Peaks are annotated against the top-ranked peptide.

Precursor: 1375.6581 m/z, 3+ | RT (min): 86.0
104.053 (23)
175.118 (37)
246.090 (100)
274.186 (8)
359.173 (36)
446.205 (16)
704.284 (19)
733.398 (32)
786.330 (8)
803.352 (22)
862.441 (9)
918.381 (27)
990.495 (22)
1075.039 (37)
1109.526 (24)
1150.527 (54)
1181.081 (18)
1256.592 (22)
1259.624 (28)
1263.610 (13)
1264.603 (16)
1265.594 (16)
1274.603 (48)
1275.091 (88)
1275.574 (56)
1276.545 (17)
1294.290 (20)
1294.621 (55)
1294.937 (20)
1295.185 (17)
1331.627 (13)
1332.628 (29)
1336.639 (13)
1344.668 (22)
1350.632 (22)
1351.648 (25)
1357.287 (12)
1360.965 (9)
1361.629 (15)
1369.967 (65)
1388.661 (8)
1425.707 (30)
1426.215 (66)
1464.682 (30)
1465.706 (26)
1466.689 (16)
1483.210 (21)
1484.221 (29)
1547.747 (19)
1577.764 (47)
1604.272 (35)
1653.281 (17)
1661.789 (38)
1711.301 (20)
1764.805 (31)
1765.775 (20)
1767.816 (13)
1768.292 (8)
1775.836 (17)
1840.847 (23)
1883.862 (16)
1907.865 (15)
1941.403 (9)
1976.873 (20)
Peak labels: 175.118 -> y1; 274.186 -> y2; 733.398 -> y7; 862.441 -> y8; 990.495 -> y9; 1150.527 -> y10; 1263.610 -> y11; 1350.632 -> y12; 1464.682 -> y13; 1577.764 -> y14; 1907.865 -> y18; 1075.039 -> y20(2+); 1181.081 -> y22(2+); 1294.621 -> y24(2+); 1425.707 -> y26(2+); 1483.210 -> y27(2+); 1547.747 -> y28(2+); 1604.272 -> y29(2+); 1661.789 -> y30(2+); 1711.301 -> y31(2+); 1775.836 -> y32(2+); 1883.862 -> y34(2+); 246.090 -> b2; 359.173 -> b3; 446.205 -> b4; 704.284 -> b6; 803.352 -> b7; 918.381 -> b8; 1764.805 -> b15; 1976.873 -> b17; 1109.526 -> b19(2+); 1274.603 -> b23(2+); 1332.628 -> y12-H2O; 1653.281 -> y30-NH3(2+); 786.330 -> b7-NH3; 1265.594 -> b23-H2O(2+); 1369.967 -> parent-NH3(3+); 104.053 -> immonium M; 1264.603 -> y11 13C; 1426.215 -> y26(2+) 13C
Best hit: MNLSEEVDLEDYVARPDKISGADINSIC[+57.0215]QESGMLAVR - 99%
Molecular formula: C172H282N48O63S3
Calculated monoisotopic mass: 4123.9500 Da
Precursor mass error: +0.6 ppm
Bonds covered: 24 of 36
Protein's organism: Homo sapiens
Precursor neutral mass: 4123.952 Da
Order taken from the database: M1-N2, Y12-V13, A14-R15, P16-D17, K18-I19, S20-D23, S31-A35

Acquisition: The sample is from Homo sapiens. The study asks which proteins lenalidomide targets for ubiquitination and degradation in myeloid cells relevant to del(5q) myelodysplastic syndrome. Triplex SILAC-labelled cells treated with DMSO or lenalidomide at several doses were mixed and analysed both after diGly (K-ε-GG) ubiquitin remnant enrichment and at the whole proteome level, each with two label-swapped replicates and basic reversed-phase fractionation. The peptides result from digestion with trypsin. Precursor fragmentation: HCD.